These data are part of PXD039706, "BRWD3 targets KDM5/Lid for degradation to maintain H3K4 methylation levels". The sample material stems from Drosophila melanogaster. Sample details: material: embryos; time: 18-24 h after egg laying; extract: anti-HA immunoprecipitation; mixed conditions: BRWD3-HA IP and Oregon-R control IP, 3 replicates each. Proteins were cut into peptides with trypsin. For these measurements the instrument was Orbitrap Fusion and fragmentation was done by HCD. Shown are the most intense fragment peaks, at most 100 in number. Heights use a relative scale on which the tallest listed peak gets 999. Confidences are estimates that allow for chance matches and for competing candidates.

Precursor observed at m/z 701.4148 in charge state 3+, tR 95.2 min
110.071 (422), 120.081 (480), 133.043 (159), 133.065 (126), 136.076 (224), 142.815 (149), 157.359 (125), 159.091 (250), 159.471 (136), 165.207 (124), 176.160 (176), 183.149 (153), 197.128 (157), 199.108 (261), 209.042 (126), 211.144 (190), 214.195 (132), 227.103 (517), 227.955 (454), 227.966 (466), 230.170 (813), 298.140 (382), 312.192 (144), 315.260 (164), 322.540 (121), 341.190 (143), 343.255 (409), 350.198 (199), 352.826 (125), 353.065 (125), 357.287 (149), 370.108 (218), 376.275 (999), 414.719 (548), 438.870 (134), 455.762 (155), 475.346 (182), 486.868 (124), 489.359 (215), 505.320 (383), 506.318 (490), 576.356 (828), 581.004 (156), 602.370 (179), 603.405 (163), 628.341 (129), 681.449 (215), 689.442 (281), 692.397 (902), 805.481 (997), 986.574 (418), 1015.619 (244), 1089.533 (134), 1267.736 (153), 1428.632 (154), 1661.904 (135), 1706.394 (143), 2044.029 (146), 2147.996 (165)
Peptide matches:
1. [+229.1629]-IYWLPLTPEAIAEK[+229.1629] 0.99
Calculated monoisotopic mass: 2101.2229 Da
Error: -0.2 ppm
Explained intensity: 48%
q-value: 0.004
Neutral mass: 2101.223 Da
Peptide ends: one end was not made by the enzyme
Stretches of unproven order: P5-L6, P8-A10
Fragment annotation: 136.076 (immonium Y), 159.091 (immonium W), 230.170 (whole tag), 298.140 (internal-PEA), 312.192 (internal-PLT), 315.260 (a1+), 343.255 (b1+), 376.275 (y1+), 505.320 (y2+), 506.318 (b2+), 576.356 (y3+), 689.442 (y4+), 692.397 (b3+), 805.481 (b4+), 986.574 (y7+), 1015.619 (b6+)